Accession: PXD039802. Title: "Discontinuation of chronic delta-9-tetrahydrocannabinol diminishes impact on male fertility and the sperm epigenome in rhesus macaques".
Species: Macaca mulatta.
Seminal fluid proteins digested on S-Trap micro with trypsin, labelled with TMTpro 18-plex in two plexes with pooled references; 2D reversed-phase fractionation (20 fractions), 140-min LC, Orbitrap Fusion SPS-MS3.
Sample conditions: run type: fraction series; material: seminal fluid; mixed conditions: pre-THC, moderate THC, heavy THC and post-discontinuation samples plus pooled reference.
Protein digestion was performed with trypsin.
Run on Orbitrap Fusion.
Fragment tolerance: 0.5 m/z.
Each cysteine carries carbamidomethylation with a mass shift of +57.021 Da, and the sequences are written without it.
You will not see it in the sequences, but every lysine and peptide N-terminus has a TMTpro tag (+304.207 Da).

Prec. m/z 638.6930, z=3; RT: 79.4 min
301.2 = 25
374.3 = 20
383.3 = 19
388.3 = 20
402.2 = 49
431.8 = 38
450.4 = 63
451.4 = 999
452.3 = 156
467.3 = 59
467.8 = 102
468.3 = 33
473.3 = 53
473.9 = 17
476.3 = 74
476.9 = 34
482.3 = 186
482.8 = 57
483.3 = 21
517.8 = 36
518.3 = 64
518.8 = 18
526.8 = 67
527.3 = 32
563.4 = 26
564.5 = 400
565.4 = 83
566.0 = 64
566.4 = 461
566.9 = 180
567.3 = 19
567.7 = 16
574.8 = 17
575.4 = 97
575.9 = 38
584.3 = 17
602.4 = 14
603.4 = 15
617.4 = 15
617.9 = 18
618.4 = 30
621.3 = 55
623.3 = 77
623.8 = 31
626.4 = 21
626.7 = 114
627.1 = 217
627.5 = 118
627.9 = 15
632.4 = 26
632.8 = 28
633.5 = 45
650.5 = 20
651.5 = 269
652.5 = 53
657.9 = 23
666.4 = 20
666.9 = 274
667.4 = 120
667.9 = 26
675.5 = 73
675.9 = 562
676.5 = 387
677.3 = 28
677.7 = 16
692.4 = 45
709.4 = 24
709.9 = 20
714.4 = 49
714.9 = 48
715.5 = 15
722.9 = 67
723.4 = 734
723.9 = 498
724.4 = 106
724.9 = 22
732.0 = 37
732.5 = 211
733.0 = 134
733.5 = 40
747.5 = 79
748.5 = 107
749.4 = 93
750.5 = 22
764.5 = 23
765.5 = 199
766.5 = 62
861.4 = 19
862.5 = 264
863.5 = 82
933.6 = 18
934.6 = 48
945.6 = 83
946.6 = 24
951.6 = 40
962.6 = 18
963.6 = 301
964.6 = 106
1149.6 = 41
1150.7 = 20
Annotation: 451.4 -> y1 +K, 564.5 -> y2 +L, 651.5 -> y3 +S, 765.5 -> y4 +N, 951.6 -> y5 +W, 526.8 -> y6++ +T, 692.4 -> b4, 862.5 -> b6 +GL, 431.8 -> b6++, 963.6 -> b7 +T, 482.3 -> b7++, 1149.6 -> b8 +W, 575.4 -> b8++, 675.9 -> b10++ +NS, 633.5 -> y3-H2O, 747.5 -> y4-H2O, 934.6 -> y5-NH3, 945.6 -> b7-H2O, 566.4 -> b8-H2O++, 666.9 -> b10-H2O++, 723.4 -> b11-H2O++, 732.5 -> b11++ or b5-NH3, 748.5 -> y11++ or y4-NH3, 452.3 -> y1 M+1, 565.4 -> y2 M+1, 652.5 -> y3 M+1, 766.5 -> y4 M+1, 863.5 -> b6 M+1, 964.6 -> b7 M+1, 1150.7 -> b8 M+1
Match: NSDAGLTWNSLK (99%)
Calculated monoisotopic mass: 1913.0504 Da
Error: +3.5 ppm
Intensity explained: 61%
Cleavages seen: 7 of 11
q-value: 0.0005
Measured neutral mass: 1913.057 Da